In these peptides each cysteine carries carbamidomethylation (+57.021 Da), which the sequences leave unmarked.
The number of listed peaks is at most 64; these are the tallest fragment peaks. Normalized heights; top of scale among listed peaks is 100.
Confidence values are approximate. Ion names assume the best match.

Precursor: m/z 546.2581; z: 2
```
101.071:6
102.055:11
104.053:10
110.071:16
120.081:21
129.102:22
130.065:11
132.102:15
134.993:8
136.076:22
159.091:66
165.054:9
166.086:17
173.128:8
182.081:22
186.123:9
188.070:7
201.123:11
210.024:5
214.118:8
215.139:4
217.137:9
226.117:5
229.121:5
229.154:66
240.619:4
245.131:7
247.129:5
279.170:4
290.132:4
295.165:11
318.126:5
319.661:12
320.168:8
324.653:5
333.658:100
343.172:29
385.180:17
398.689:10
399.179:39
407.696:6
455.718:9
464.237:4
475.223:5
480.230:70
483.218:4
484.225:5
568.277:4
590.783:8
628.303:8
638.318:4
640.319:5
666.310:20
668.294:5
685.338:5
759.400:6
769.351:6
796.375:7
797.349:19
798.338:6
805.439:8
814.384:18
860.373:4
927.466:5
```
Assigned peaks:
* 182.081 = y1+
* 295.165 = y2+
* 343.172 = b3+
* 480.230 = b4+
* 240.619 = b4++
* 666.310 = b5+
* 333.658 = b5++
* 797.349 = b6+
* 399.179 = b6++
* 455.718 = b7++
* 324.653 = b5-H2O++
* 638.318 = a5+
* 769.351 = a6+
* 217.137 = int. ML-CO
* 245.131 = int. ML
* 290.132 = int. WM-CO
* 318.126 = int. WM
* 104.053 = imm. M
* 110.071 = imm. H
* 136.076 = imm. Y
* 159.091 = imm. W
Likeliest peptide: RADHWMLY
Probability: 0.99
Competing matches: n/a
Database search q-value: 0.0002
Source protein: Acyl-coenzyme A thioesterase 8 (ACOT8, O14734)
Taxon: Homo sapiens

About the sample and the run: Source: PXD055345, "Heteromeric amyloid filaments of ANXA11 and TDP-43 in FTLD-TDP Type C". The sample derives from Homo sapiens. Recorded for this sample: material: prefrontal cortex, sarkosyl-insoluble filament extract; clinical group: FTLD-TDP type C; extract: sarkosyl-insoluble, chymotrypsin digest; fraction: 1. Enzymatic digestion was performed using chymotrypsin. These are HCD spectra acquired on Q Exactive Plus.